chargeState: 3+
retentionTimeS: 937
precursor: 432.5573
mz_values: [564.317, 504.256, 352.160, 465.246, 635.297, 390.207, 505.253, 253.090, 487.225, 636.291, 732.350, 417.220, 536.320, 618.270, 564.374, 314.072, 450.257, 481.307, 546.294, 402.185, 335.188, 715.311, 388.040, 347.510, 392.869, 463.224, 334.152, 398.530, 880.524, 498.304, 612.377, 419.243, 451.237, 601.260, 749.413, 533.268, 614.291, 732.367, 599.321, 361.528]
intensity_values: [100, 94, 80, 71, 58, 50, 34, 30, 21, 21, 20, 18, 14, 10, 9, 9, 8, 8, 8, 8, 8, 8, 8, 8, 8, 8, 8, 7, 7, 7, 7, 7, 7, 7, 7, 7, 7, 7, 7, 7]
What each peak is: 417.22 (y3), 504.26 (y4), 635.30 (y5), 732.35 (y6), 253.09 (b2), 352.16 (b3), 465.25 (b4), 564.32 (b5), 487.23 (y4-NH3), 618.27 (y5-NH3), 715.31 (y6-NH3), 334.15 (b3-H2O), 546.29 (b5-H2O), 536.32 (a5)
Ranked matches:
  DHVLVPMSQRN (0.99)
Elemental formula: C54H90N18O17S; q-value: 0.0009; Taxon: Mus musculus; Order not fixed by the main ion series: D1-H2, Q9-N11

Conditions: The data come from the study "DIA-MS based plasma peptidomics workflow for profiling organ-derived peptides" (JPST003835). Species: Mus musculus. The workflow contained no protease digestion step. Spectra from timsTOF HT.